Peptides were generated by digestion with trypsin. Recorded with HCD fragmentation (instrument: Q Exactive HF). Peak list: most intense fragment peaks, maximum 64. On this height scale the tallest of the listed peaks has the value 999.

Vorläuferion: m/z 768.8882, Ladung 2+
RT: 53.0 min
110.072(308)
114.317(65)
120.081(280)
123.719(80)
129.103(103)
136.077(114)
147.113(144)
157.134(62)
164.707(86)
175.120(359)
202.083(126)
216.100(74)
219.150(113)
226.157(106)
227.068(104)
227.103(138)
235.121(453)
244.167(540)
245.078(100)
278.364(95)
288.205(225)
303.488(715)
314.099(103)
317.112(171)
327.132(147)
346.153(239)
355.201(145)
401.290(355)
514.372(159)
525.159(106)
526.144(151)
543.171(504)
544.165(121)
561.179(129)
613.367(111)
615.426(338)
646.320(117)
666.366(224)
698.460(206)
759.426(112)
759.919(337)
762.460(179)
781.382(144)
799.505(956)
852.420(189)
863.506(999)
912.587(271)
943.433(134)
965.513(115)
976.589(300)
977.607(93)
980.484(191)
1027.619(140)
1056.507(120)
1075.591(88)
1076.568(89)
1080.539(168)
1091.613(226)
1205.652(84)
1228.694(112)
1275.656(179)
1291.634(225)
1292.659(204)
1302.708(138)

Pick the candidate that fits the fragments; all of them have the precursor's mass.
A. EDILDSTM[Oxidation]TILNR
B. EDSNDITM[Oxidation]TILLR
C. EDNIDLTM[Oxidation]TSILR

B

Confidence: high
Matched peaks: 175.120 = y1, 288.205 = y2, 401.290 = y3, 514.372 = y4, 615.426 = y5, 762.460 = y6, 863.506 = y7, 976.589 = y8, 1091.613 = y9, 1205.652 = y10, 245.078 = b2, 561.179 = b5, 698.460 = y6-CH4SO, 799.505 = y7-CH4SO, 912.587 = y8-CH4SO, 1027.619 = y9-CH4SO, 1228.694 = y11-CH4SO, 1275.656 = y11-NH3, 227.068 = b2-H2O, 314.099 = b3-H2O, 543.171 = b5-H2O, 317.112 = DSN internal